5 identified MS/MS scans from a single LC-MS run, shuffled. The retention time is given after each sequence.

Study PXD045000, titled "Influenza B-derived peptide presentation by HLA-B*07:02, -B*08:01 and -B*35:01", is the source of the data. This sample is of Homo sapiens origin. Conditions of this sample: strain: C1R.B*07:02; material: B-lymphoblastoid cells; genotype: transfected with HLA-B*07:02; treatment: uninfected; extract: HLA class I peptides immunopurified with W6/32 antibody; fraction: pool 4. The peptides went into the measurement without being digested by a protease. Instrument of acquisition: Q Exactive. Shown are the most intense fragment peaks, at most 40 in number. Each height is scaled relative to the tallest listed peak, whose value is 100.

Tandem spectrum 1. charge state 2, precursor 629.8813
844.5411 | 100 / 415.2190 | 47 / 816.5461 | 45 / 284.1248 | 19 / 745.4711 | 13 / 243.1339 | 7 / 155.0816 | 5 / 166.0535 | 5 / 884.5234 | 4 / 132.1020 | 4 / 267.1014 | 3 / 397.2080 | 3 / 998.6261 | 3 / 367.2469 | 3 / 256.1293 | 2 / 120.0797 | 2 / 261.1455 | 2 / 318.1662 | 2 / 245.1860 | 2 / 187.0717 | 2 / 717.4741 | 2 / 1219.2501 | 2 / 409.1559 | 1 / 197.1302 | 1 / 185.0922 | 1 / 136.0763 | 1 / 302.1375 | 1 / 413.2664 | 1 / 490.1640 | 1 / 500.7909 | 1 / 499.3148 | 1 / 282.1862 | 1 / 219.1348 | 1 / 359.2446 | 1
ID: LPRPLPAVPGEL (confidence 99%)
Labelled peaks: y1 at 132.1020 | internal PG at 155.0816 | internal GE at 187.0717 | internal VP at 197.1302 | y2-H2O at 243.1339 | y2 at 261.1455 | internal PGE at 284.1248 | y3 at 318.1662 | b3 at 367.2469 | y4-H2O at 397.2080 | y4 at 415.2190 | a7 at 717.4741 | b7 at 745.4711 | a8 at 816.5461 | b8 at 844.5411
Retention time: 53.8 min

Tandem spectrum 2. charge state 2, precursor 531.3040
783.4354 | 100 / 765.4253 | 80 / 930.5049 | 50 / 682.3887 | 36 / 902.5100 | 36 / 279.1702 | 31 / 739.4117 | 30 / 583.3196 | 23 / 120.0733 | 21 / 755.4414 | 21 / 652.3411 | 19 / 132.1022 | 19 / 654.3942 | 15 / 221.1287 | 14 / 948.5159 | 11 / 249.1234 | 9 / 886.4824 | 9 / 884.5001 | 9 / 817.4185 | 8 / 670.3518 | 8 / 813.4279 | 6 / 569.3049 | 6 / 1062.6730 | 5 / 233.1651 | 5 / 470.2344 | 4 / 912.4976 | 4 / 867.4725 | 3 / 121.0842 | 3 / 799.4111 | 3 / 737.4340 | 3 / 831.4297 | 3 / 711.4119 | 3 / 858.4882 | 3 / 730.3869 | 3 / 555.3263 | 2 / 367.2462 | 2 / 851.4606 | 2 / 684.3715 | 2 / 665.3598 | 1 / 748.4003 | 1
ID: LPRSEVTFL (confidence 99%)
Labelled peaks: y1 at 132.1022 | internal TF-CO at 221.1287 | internal TF at 249.1234 | y2 at 279.1702 | b3 at 367.2462 | internal PRSE at 470.2344 | a5 at 555.3263 | internal PRSEV at 569.3049 | b5 at 583.3196 | a6 at 654.3942 | b6-NH3 at 665.3598 | internal PRSEVT at 670.3518 | b6 at 682.3887 | a7 at 755.4414 | b7-H2O at 765.4253 | b7 at 783.4354 | y7 at 851.4606 | a8 at 902.5100 | b8-H2O at 912.4976 | b8 at 930.5049 | y8 at 948.5159
Retention time: 48.6 min

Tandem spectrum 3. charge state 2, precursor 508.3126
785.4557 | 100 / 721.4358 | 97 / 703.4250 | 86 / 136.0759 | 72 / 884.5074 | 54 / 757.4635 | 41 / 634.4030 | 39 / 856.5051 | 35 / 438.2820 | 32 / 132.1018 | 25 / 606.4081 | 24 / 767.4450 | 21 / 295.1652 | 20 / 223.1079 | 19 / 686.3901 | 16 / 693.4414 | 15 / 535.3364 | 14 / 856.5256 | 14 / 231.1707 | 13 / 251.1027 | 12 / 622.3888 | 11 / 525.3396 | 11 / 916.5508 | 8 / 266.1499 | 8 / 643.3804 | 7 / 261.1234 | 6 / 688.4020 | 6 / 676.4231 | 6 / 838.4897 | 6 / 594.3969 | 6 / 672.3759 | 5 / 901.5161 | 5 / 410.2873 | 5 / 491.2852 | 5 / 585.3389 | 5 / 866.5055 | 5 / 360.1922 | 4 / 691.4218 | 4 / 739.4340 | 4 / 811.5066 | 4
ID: VPKSLPYVL (confidence 99%)
Labelled peaks: y1 at 132.1018 | immonium Y at 136.0759 | y2 at 231.1707 | internal PYV at 360.1922 | y4 at 491.2852 | b5 at 525.3396 | a6 at 594.3969 | b6 at 622.3888 | internal PKSLPY at 686.3901 | a7 at 757.4635 | b7-H2O at 767.4450 | b7 at 785.4557 | b8-H2O at 866.5055 | y8 at 916.5508
Another precursor seems to contribute: RPALPVSYL (2+), giving y2 at 295.1652 | b4 at 438.2820 | b5 at 535.3364 | b6 at 634.4030 | b7 at 721.4358
Retention time: 49.8 min

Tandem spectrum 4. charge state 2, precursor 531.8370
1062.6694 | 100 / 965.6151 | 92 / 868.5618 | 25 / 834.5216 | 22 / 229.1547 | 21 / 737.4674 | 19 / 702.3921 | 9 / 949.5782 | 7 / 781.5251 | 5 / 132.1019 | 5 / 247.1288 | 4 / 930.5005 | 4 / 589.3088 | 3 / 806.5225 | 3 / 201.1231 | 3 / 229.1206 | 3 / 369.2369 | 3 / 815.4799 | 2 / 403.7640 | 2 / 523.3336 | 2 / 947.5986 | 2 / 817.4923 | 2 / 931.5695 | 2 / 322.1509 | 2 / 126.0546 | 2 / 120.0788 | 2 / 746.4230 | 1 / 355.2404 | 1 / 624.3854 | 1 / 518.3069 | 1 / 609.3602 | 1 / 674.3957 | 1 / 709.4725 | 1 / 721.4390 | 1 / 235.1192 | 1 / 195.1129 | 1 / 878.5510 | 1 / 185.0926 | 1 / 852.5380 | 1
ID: PPSGLRLLPL (confidence 99%)
Labelled peaks: y1 at 132.1019 | b2 at 195.1129 | y2 at 229.1547 | internal PSGLRL at 624.3854 | b7 at 721.4390 | y7 at 781.5251 | a8 at 806.5225 | b8-NH3 at 817.4923 | b8 at 834.5216 | y8 at 868.5618 | b9 at 931.5695 | y9-H2O at 947.5986 | y9 at 965.6151 | precursor at 1062.6694
Another precursor seems to contribute: SPHPGLLLDL (2+), giving b2 at 185.0926 | y2 at 247.1288 | b3 at 322.1509 | b6 at 589.3088 | b7 at 702.3921 | b8 at 815.4799 | b9 at 930.5005
Retention time: 59.7 min

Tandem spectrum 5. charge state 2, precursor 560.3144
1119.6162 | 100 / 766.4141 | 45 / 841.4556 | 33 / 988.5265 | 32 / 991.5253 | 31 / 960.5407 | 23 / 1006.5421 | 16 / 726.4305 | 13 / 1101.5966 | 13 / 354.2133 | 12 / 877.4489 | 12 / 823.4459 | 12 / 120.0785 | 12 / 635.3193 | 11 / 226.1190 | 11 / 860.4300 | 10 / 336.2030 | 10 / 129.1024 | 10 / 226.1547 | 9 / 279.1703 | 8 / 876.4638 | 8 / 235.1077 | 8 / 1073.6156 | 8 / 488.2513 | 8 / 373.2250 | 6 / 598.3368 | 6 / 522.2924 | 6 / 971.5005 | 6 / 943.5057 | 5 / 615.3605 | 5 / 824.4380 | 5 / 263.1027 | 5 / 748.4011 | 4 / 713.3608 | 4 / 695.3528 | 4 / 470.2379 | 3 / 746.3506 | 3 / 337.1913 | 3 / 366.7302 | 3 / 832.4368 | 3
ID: KPQPFKDFL (confidence 99%)
Labelled peaks: immonium F at 120.0785 | internal PQ at 226.1190 | b2 at 226.1547 | internal DF-CO at 235.1077 | internal DF at 263.1027 | y2 at 279.1703 | b3-H2O at 336.2030 | b3-NH3 at 337.1913 | b3 at 354.2133 | internal PFK at 373.2250 | internal PQPF at 470.2379 | internal PFKD at 488.2513 | y4 at 522.2924 | b5 at 598.3368 | internal PFKDF at 635.3193 | internal PQPFKD at 713.3608 | b6 at 726.4305 | y6-H2O at 748.4011 | y6 at 766.4141 | b7-H2O at 823.4459 | b7-NH3 at 824.4380 | b7 at 841.4556 | y7-H2O at 876.4638 | y7-NH3 at 877.4489 | b8-NH3 at 971.5005 | b8 at 988.5265 | y8 at 991.5253 | precursor at 1119.6162
Retention time: 40.1 min